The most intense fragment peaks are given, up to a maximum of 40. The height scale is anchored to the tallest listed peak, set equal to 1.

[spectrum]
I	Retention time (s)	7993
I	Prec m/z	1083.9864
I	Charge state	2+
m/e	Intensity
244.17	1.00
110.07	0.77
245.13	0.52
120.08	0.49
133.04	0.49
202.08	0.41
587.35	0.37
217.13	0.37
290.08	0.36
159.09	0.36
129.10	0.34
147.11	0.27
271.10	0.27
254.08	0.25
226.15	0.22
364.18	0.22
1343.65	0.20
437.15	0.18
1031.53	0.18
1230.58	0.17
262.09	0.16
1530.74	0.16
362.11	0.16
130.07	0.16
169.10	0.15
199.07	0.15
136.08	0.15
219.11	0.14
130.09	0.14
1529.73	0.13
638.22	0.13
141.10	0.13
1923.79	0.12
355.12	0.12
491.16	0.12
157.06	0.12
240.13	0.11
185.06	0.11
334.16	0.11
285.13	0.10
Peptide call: SNC[Carbamidomethyl]EFWIEDDFHPFVPK (99%)
Mods: carbamidomethylation on C3
Monoisotopic mass: 2165.9517 Da
Precursor error: +3.0 ppm
Protein: Bm10631 (17DIII, Q71TT6)
Position in protein: 27-43
Neutral mass: 2165.958 Da
Cleavage: one end was not made by the enzyme
Fragment assignments:
ion	m/z
y2	244.17
imm. H	110.07
int PF	245.13
imm. F	120.08
imm. C(cam)	133.04
b2	202.08
y5	587.35
int PF-CO	217.13
int C[Carbamidomethyl]E	290.08
imm. W	159.09
y1-H2O	129.10
y1	147.11
y2-H2O	226.15
y11	1343.65
int C[Carbamidomethyl]EF	437.15
y10	1230.58
int C[Carbamidomethyl]E-CO	262.09
y12 M+1	1530.74
b3	362.11
y1-NH3	130.09
y12	1529.73
b5	638.22
b15	1923.79
b4	491.16
b2-NH3	185.06
int FW	334.16
int FH	285.13

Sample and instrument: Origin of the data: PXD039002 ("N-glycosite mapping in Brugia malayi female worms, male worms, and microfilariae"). Organism(s): Brugia malayi. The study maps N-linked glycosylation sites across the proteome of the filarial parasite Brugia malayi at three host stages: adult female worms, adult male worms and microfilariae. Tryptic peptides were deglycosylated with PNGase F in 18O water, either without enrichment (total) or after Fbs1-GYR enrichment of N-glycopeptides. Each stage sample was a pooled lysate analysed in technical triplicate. Experimental condition: material: microfilariae; time: microfilariae; treatment: PNGase F deglycosylation in 18O water; extract: total tryptic peptides (no enrichment). Digest: trypsin. Peptides were fragmented with HCD and the spectra were recorded on Q Exactive.